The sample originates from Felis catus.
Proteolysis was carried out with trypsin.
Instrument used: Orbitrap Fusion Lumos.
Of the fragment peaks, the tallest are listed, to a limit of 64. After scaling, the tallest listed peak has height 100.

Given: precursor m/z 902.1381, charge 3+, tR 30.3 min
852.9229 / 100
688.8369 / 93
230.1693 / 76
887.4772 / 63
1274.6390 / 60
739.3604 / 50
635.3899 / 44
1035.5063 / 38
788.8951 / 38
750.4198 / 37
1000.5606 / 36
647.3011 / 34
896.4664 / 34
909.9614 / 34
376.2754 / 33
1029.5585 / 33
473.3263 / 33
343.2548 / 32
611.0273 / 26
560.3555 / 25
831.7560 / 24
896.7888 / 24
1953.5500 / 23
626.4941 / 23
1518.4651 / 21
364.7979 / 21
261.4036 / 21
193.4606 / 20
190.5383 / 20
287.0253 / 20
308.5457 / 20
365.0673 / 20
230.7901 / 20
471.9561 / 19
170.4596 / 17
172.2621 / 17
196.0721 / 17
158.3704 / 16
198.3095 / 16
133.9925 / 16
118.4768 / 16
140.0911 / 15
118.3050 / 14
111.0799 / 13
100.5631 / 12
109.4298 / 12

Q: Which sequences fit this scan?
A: [+229.1629]-C[+57.0215]QEPC[+57.0215]K[+229.1629]DTVQIHDTTGK[+229.1629] (99%)

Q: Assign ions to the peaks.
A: 230.1693 = intact tag | 376.2754 = y1 | 635.3899 = y4 | 647.3011 = b3 | 688.8369 = b7 2+ | 739.3604 = b8 2+ | 750.4198 = y5 | 788.8951 = b9 2+ | 852.9229 = b10 2+ | 887.4772 = y6 | 896.4664 = precursor-NH3 3+ | 1000.5606 = y7 | 1029.5585 = y14 2+ | 1035.5063 = b13 2+

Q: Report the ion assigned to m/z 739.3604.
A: Identity of m/z 739.3604: b8 2+ - the first 8 residues (CQEPCKDT), charge 2+.

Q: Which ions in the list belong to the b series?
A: b3, b7, b8, b9, b10 and b13.

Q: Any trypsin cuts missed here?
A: Uncut after K6; total 1.